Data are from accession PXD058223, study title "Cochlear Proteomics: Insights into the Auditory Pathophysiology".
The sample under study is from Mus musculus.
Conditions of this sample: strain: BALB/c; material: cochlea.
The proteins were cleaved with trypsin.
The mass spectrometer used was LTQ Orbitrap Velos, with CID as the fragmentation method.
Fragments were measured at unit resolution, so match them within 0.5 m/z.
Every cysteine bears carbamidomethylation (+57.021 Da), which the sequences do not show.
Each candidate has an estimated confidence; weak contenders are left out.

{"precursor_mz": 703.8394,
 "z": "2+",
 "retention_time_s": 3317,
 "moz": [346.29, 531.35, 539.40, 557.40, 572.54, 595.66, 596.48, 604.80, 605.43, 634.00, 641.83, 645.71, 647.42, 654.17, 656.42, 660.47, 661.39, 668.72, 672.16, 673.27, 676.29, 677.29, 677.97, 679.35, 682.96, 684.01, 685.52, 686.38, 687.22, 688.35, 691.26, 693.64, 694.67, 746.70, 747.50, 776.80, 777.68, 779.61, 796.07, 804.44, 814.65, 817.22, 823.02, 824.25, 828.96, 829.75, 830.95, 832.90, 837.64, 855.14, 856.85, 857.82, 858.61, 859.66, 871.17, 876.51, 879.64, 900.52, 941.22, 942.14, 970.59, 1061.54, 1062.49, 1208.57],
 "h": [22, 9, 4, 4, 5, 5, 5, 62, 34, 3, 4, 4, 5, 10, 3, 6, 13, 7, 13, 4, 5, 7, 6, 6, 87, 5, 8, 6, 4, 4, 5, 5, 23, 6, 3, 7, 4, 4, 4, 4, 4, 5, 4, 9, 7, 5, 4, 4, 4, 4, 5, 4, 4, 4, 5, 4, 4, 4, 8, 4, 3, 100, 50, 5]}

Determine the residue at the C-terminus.
R, arginine.

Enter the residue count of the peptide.
Number of residues: 11.

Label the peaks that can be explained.
ion	m/z
y4	531.35
y6 +SW	804.44
y8 +PC	1061.54
y9 +M[Oxidation]	1208.57
y9 2+	604.80
y10 2+ +V	654.17
b3 +VVM[Oxidation]	346.29
b7	876.51
b6-H2O	672.16
parent-H2O 2+	694.67
b6-H2O 13C	673.27

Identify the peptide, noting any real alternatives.
VVM[Oxidation]PCSWWVAR (confidence 99%)

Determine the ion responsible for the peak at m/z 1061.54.
At m/z 1061.54: y8, corresponding to the last 8 residues (PCSWWVAR), charge 1+.

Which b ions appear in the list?
b3 and b7.

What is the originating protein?
Leukocyte cell-derived chemotaxin 1 (Cnmd, Q9Z1F6), residues 319 to 329.

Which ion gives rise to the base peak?
You are looking at y8 at m/z 1061.54, which corresponds to the last 8 residues (PCSWWVAR), charge 1+.